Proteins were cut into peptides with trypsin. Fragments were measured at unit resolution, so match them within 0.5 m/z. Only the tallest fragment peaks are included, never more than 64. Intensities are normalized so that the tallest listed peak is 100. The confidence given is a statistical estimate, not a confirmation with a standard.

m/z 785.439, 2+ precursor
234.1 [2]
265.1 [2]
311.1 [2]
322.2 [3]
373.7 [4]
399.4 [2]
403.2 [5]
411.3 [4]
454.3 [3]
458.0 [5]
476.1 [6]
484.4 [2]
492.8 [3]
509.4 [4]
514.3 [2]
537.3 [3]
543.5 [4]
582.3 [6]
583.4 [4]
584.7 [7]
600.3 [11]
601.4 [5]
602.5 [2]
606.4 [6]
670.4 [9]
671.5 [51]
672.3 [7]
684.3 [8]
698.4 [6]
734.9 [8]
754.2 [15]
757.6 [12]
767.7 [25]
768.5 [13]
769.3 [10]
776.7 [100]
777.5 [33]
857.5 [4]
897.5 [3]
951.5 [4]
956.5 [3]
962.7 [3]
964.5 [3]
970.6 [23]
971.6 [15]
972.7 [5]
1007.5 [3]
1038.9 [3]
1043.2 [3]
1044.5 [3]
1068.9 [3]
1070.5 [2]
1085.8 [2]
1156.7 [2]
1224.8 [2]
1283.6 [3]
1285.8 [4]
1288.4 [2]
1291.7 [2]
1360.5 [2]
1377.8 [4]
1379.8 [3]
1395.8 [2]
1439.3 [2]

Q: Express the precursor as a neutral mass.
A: The value is 1568.863 Da, the product of (m/z − 1.00728) and 2.

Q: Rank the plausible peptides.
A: QREADLLAAQSLVR (prob. 0.99)

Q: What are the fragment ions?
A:
prec-18(2+): 776.7
y9: 970.6
y9 iso1: 971.6
b5: 600.3
b5-18: 582.3
b5 iso1: 601.4
b13-18: 1377.8
y10(2+): 543.5
b9-17: 951.5
y12: 1285.8
y8: 857.5
b8: 897.5
y10: 1085.8
b13: 1395.8
y11: 1156.7